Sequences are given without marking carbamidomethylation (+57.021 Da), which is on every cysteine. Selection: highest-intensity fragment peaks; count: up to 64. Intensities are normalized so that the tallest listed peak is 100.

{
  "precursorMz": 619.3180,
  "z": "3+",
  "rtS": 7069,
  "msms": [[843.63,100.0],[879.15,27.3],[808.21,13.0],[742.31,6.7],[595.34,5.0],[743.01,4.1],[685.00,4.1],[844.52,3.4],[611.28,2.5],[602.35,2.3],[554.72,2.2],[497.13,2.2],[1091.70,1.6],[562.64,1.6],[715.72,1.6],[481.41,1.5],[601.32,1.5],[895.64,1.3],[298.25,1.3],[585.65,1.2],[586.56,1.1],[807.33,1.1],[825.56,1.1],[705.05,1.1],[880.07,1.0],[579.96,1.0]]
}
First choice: VAAMDFIFK(+8)DDPAELR(+10) (almost certain, 99%)
Molecular formula: C71[13C]12H128N14[15N]6O25S; Calculated mass: 1854.9305 Da; Precursor mass error: +0.9 ppm; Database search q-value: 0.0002
Identified fragments:
y9^2+: 554.72
y5: 595.34
y10-18^2+: 602.35
y10^2+: 611.28
y11^2+: 685.00
y12^2+: 742.31
y13^2+: 808.21
y14^2+: 843.63
y15^2+: 879.15

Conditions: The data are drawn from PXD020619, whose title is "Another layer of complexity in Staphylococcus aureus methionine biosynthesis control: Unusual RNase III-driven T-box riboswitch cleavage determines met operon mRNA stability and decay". organism=Staphylococcus aureus subsp. aureus str. Newman. The peptides result from digestion with trypsin. Method used for fragmentation: CID. Low-resolution MS/MS; allow 0.5 m/z on fragment masses.